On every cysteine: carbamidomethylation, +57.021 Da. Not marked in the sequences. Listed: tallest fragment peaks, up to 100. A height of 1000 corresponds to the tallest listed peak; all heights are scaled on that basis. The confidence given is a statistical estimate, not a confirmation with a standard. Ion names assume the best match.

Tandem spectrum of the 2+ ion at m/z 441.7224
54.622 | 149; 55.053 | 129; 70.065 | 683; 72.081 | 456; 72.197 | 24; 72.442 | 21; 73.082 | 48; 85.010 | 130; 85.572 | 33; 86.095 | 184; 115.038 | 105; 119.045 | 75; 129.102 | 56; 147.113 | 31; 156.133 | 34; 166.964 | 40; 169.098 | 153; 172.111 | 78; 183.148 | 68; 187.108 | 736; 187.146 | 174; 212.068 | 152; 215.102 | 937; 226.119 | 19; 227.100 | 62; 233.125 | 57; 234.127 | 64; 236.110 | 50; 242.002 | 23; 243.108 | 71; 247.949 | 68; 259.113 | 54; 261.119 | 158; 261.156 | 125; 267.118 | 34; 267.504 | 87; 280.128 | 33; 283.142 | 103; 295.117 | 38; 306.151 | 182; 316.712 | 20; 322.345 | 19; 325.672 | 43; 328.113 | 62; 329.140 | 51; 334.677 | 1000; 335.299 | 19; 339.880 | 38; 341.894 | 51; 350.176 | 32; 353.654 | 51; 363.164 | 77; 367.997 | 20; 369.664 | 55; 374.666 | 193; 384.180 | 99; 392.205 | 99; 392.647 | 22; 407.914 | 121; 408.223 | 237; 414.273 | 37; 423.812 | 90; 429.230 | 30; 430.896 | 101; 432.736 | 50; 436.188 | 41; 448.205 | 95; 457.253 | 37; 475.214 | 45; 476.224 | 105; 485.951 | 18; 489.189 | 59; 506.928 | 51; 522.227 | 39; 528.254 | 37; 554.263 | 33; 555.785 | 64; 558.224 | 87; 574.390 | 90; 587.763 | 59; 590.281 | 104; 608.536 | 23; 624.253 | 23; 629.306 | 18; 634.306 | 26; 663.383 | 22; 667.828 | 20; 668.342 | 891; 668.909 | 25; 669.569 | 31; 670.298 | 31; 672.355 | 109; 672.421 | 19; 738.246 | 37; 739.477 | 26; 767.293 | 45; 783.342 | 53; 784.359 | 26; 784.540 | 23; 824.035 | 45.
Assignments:
- 147.113: y1 +K
- 261.156: y2 +N
- 408.223: y3 +F
- 668.342: y5 +PY
- 334.677: y5 2+
- 215.102: b2 +VD
- 475.214: b4 +PY
- 129.102: y1-H2O
- 554.263: y4-NH3
- 187.108: a2
- 70.065: Imm-P
- 72.081: Imm-V
What it could be:
* VDPYFNK [60%]
* something unlisted [40%]
Measured neutral mass: 881.430 Da

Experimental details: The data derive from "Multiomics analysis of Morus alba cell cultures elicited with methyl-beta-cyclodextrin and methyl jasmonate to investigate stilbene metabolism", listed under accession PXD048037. Species: Morus alba. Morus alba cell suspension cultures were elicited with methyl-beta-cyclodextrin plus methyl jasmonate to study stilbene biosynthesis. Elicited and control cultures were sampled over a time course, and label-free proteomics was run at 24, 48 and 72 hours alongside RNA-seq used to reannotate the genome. Experimental condition: material: suspension culture cells; extract: total protein, phenol extraction, tryptic digest; time: 48 h. Cleavage enzyme: trypsin. For these measurements the instrument was 6550 iFunnel Q-TOF LC/MS and fragmentation was done by CID.